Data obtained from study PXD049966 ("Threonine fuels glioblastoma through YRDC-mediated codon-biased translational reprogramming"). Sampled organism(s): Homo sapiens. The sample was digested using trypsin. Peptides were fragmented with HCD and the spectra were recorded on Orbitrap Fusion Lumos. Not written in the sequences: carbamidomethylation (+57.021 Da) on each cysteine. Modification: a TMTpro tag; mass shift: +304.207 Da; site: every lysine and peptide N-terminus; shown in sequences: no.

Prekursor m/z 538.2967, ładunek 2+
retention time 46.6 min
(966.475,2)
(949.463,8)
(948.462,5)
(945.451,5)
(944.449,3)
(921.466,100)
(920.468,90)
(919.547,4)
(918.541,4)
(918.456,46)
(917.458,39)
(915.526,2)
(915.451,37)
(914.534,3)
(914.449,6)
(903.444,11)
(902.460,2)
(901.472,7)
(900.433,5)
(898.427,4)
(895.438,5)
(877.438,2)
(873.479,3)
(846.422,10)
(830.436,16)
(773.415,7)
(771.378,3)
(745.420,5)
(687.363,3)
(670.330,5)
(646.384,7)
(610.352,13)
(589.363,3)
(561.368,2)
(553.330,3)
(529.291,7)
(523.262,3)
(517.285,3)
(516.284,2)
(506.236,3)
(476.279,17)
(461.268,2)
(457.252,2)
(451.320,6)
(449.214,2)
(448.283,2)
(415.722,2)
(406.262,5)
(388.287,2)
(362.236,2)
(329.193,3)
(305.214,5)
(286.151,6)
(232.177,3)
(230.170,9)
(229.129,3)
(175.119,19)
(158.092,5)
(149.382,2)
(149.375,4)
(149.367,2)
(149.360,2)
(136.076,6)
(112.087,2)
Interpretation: TFGYGAR
Probability correct: 0.99
Monoisotopic mass: 1074.5783 Da; Precursor mass error: +0.5 ppm; Source protein: Activator of 90 kDa heat shock protein ATPase homolog 1 (AHSA1, O95433); Residues: 330-336; Residues whose order the peaks leave open: none
Peak assignments: 175.119 y(1), 523.262 y(5), 670.330 y(6), 406.262 b(1), 553.330 b(2), 610.352 b(3), 773.415 b(4), 830.436 b(5), 901.472 b(6), 158.092 y(1)-17, 229.129 y(2)-17, 286.151 y(3)-17, 449.214 y(4)-17, 506.236 y(5)-17, 745.420 a(4), 873.479 a(6), 529.291 parent-18^2+, 112.087 Imm-R-17, 136.076 Imm-Y, 305.214 cleaved tag